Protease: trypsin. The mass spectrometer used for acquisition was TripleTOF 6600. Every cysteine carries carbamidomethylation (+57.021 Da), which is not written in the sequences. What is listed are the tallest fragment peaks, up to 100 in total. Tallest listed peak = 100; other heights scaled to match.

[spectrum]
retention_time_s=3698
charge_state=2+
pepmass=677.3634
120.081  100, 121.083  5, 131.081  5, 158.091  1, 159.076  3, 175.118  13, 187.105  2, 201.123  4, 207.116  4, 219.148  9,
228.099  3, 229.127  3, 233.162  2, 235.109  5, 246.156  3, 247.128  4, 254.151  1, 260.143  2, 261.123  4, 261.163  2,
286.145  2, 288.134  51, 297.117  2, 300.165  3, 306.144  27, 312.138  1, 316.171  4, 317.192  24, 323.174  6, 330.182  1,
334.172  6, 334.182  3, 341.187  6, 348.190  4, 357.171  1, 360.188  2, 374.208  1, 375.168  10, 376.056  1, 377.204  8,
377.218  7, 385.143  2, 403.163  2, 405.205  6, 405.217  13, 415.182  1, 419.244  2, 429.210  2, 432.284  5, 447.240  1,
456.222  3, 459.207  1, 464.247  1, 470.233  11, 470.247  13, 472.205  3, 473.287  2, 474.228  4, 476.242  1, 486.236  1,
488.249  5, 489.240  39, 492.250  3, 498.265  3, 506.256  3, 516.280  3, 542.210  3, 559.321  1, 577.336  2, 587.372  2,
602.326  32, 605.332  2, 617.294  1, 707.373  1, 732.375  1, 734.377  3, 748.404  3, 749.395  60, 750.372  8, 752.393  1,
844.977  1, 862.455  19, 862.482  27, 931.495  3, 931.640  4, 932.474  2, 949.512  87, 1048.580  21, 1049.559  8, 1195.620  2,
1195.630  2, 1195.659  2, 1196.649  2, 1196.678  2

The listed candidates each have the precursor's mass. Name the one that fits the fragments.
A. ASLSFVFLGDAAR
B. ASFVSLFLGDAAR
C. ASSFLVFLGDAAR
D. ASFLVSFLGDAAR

It's B: ASFVSLFLGDAAR. Per candidate, the matched b and y ions number 12 for A, 16 for B, 11 for C and 13 for D.

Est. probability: 0.99
Fragment ions: imm. F = 120.081, imm. F 13C = 121.083, a(2)+ = 131.081, y(1)-NH3+ = 158.091, b(2)+ = 159.076, y(1)+ = 175.118, internal VS = 187.105, internal SL = 201.123, internal SF-CO = 207.116, y(2)-NH3+ = 229.127, internal LF-CO = 233.162, internal SF = 235.109, y(2)+ = 246.156, internal LF = 261.163, internal LGD = 286.145, b(3)-H2O+ = 288.134, y(3)-NH3+ = 300.165, b(3)+ = 306.144, internal SFV-H2O = 316.171, y(3)+ = 317.192, internal SLF-H2O = 330.182, internal SFV = 334.172, internal SLF = 348.190, a(4)+ = 377.218, b(4)+ = 405.217, a(5)+ = 464.247, y(5)-NH3+ = 472.205, b(5)-H2O+ = 474.228, y(5)+ = 489.240, b(5)+ = 492.250, y(10)-NH3++ = 516.280, a(6)+ = 577.336, y(6)+ = 602.326, b(6)+ = 605.332, y(7)-NH3+ = 732.375, b(7)-H2O+ = 734.377, y(7)+ = 749.395, b(7)+ = 752.393, y(8)+ = 862.482, y(9)-H2O+ = 931.495, y(9)-NH3+ = 932.474, y(9)+ = 949.512, y(10)+ = 1048.580, y(11)+ = 1195.659, y(11)+ 13C = 1196.649, y(11)+ 13C = 1196.678